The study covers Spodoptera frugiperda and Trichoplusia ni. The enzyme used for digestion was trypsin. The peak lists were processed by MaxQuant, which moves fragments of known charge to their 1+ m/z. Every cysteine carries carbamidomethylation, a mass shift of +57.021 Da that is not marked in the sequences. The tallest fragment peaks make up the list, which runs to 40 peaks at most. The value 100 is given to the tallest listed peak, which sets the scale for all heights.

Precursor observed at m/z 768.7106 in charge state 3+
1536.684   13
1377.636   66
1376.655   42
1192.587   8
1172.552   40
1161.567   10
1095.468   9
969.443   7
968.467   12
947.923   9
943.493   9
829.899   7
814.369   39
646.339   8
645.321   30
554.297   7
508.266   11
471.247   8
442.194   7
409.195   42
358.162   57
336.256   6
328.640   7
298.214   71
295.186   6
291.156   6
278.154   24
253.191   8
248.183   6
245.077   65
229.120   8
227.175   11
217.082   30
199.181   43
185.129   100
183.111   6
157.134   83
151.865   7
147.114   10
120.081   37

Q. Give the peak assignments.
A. Imm-F at 120.081 | y1 at 147.114 | a2 at 157.134 | b2 at 185.129 | internal-LL-CO at 199.181 | internal-DE-CO at 217.082 | internal-LL at 227.175 | internal-ID at 229.120 | internal-DE at 245.077 | y2 at 278.154 | b3 at 298.214 | internal-IDE at 358.162 | y3 at 409.195 | internal-LIDE at 471.247 | y4 at 508.266 | y5 at 645.321 | y8 at 943.493 | y10 at 1172.552 | y12 at 1376.655 | y13 at 1536.684

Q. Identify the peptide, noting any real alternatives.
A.
1) ALLIDELCGFNDNALHVMMK, 99%

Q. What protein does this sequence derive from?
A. Maternal protein pumilio isoform X1 (LOC118262738, A0A9R0EFC1, Spodoptera frugiperda), residues 1147 to 1166; the same sequence is also encoded elsewhere (other genes: 2).